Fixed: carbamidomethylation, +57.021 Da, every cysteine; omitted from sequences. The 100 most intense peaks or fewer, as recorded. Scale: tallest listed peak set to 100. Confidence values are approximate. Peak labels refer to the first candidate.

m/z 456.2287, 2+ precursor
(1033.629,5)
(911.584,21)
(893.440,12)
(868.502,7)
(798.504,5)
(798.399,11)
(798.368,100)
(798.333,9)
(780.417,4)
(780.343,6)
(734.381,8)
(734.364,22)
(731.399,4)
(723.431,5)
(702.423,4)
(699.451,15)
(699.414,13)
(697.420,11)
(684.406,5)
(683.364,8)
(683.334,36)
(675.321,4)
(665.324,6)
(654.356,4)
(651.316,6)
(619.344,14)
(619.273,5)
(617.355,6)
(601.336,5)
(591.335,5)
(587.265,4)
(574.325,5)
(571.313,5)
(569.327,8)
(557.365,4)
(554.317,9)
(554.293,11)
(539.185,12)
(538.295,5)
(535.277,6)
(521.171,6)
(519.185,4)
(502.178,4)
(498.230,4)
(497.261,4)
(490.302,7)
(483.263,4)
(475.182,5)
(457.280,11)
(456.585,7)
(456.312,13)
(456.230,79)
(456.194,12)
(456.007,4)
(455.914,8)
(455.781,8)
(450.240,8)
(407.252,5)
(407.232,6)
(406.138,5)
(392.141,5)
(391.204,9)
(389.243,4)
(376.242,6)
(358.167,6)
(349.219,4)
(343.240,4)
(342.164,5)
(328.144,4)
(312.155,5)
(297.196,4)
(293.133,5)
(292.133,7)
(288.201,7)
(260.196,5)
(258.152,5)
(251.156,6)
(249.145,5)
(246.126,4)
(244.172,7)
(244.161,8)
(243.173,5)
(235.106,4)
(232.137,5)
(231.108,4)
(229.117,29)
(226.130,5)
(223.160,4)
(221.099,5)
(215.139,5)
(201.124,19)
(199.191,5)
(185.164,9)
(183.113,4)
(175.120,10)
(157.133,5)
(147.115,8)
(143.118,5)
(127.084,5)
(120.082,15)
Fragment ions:
m/z 147.12: y1 +K
m/z 260.20: y2 +I
m/z 407.23: y3 +M[Oxidation]
m/z 554.29: y4 +F
m/z 683.33: y5 +E
m/z 798.37: y6 +D
m/z 229.12: b2 +ID
m/z 358.17: b3 +E
m/z 243.17: y2-NH3
m/z 490.30: y4-CH4SO
m/z 619.34: y5-CH4SO
m/z 665.32: y5-H2O
m/z 780.34: y6-H2O
m/z 201.12: a2
m/z 456.23: precursor²⁺
m/z 392.14: internal DEF
m/z 120.08: Imm-F
Rank 1: IDEFM[Oxidation]IK
Match probability: 99%
Modifications: oxidation on M5 | Calculated monoisotopic mass: 910.4470 Da | Error: -4.6 ppm | Intensity explained: 39% | Backbone bonds with an ion: 6 of 6 | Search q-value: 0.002 | Precursor neutral mass: 910.443 Da

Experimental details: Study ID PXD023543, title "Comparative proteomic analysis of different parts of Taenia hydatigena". Origin (species): Taenia hydatigena. Digested with trypsin. Spectra were acquired on TripleTOF 5600.